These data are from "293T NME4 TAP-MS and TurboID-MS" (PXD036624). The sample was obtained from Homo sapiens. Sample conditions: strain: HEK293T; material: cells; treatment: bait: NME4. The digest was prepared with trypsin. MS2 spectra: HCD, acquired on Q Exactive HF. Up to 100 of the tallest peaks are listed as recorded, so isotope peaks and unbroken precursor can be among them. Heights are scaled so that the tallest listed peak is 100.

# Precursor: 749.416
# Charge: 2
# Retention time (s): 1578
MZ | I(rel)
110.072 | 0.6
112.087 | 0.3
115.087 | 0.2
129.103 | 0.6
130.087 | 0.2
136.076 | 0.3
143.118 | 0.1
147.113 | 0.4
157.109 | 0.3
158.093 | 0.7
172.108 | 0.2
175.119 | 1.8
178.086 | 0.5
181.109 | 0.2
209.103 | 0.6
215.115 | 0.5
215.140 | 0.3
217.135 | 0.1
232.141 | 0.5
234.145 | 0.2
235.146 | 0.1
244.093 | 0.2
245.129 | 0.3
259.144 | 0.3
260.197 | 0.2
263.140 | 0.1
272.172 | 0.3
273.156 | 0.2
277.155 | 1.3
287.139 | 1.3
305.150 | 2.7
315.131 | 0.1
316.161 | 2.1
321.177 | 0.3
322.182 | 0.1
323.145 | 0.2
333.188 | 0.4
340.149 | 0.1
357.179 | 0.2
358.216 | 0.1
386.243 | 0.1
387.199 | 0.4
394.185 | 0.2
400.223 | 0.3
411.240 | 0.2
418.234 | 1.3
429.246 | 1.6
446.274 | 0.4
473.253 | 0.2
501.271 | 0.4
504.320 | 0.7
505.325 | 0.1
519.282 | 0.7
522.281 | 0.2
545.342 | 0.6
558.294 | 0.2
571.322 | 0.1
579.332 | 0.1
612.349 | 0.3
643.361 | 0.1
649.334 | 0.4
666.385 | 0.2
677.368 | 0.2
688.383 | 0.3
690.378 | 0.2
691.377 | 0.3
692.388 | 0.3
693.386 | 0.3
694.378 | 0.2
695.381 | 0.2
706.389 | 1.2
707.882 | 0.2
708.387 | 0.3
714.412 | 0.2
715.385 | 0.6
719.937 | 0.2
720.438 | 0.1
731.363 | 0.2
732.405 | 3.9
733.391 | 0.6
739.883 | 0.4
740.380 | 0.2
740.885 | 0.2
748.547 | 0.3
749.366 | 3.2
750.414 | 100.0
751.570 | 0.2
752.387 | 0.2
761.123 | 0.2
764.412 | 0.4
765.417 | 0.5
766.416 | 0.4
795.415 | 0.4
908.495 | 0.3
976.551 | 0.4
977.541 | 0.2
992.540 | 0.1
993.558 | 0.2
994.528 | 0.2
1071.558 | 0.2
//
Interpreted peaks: 147.113 y(1), 260.197 y(2), 504.320 y(4), 976.551 y(8), 209.103 b(2), 323.145 b(3), 394.185 b(4), 522.281 b(5), 994.528 b(9), 129.103 y(1)-H2O, 130.087 y(1)-NH3, 714.412 y(6)-H2O, 579.332 y(10)-H2O^2, 181.109 a(2), 110.072 immonium H, 505.325 y(4) isotope
Putative peptide: HANAKPFEVPFLK
Reliability: probable
Also possible: nothing close
Molecular formula: C72H108N18O17
Explained intensity: 4%
Bond coverage: 7 of 12
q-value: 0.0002
Protein match: ADP-sugar pyrophosphatase (NUDT5, Q9UKK9)
Residues: 206-218
Species: Homo sapiens